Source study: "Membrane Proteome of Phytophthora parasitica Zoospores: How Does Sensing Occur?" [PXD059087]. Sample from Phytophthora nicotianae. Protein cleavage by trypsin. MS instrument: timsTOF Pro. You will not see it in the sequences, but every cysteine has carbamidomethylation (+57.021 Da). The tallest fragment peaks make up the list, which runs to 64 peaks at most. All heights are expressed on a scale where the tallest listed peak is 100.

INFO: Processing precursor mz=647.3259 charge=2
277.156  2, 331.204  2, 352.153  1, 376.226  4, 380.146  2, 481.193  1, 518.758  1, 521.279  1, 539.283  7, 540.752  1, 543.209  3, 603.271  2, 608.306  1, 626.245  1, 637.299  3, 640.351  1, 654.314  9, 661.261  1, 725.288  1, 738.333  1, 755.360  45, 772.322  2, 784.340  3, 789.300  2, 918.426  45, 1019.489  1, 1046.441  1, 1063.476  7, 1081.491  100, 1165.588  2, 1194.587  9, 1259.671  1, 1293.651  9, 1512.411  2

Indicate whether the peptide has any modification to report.
None to report.

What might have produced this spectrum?
VIYYTDYTQK (99%)

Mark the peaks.
int. IY (277.156), b_3 (376.226), int. YTD (380.146), int. TDYT (481.193), b_4-18 (521.279), b_4 (539.283), int. YYTD (543.209), y_5-17 (637.299), b_5 (640.351), y_5 (654.314), y_6-17 (738.333), b_6 (755.360), b_7 (918.426), b_8 (1019.489), y_8-18 (1063.476), y_8 (1081.491), y_9 (1194.587), parent (1293.651)

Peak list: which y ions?
y5, y8 and y9.

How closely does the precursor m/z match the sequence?
Error +6.5 ppm vs. calculated m/z 647.3217.

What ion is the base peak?
The identity of the m/z 1081.491 peak is y_8: the last 8 residues (YYTDYTQK), charge 1+.

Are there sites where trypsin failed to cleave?
No missed sites.